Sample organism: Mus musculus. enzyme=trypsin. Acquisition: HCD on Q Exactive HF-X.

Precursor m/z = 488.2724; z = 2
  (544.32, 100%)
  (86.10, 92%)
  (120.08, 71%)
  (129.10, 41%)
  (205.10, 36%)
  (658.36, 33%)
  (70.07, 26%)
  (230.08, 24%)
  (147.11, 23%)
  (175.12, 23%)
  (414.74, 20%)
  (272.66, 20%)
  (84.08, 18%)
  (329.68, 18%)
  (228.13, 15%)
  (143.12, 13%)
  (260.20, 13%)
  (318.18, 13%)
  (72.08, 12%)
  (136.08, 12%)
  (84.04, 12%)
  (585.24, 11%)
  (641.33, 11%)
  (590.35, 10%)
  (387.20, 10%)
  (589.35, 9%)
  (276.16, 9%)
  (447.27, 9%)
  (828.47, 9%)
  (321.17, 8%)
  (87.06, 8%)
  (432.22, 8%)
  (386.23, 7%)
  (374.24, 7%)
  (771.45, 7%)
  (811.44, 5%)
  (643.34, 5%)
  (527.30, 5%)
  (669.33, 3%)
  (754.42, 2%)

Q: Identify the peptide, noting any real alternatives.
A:
* FGLNPSKGR (confidence 99%)

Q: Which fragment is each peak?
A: imm P 70.07, imm K-NH3 84.08, imm L/I 86.10, imm N 87.06, imm F 120.08, y1 175.12, b2 205.10, internal-LN 228.13, y5^2 272.66, b3 318.18, y6-NH3^2 321.17, y6^2 329.68, y7^2 386.23, y8^2 414.74, b4 432.22, y4 447.27, y5 544.32, y6-NH3 641.33, y6 658.36, y7-NH3 754.42, y7 771.45, y8-NH3 811.44, y8 828.47

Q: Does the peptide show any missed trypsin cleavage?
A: 1 found, after K7.